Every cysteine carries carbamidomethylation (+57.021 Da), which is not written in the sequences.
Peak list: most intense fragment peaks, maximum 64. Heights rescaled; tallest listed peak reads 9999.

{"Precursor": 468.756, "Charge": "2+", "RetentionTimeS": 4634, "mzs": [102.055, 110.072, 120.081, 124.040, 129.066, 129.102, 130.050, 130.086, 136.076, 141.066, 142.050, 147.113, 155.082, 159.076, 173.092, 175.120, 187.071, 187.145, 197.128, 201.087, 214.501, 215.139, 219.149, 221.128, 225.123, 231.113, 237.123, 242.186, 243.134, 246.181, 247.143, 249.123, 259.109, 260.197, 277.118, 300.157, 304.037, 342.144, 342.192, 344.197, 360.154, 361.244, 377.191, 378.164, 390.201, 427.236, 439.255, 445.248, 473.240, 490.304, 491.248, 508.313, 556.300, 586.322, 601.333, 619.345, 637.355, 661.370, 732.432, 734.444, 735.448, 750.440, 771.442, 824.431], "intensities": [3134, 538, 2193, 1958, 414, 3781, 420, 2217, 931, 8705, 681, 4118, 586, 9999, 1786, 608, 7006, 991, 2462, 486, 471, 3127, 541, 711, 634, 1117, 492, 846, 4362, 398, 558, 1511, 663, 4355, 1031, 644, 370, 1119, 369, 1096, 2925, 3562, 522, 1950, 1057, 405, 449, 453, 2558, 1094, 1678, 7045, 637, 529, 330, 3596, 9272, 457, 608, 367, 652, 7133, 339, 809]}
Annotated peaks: immonium E = 102.055; immonium F = 120.081; y1-H2O+ = 129.102; y1-NH3+ = 130.086; y1+ = 147.113; a2+ = 159.076; b2+ = 187.071; TL-CO internal = 187.145; TL-H2O internal = 197.128; TL internal = 215.139; FT-CO internal = 221.128; EI-H2O internal = 225.123; FT-H2O internal = 231.113; y2-H2O+ = 242.186; EI internal = 243.134; FT internal = 249.123; EF-H2O internal = 259.109; y2+ = 260.197; EF internal = 277.118; b3+ = 300.157; EFT-H2O internal = 360.154; y3+ = 361.244; EFT internal = 378.164; IEF internal = 390.201; y4-H2O+ = 490.304; IEFT internal = 491.248; y4+ = 508.313; y5-H2O+ = 619.345; y5+ = 637.355; y6-H2O+ = 732.432; y6+ = 750.440
Top hit: GEIEFTLK, 0.99
Mods: none
Bonds covered: 6 of 7
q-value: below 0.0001

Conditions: Sample origin: Helicobacter cinaedi CCUG 18818 = ATCC BAA-847. Sample details: strain: ATCC BAA-847. The digest was prepared with trypsin. Instrument | Q Exactive HF.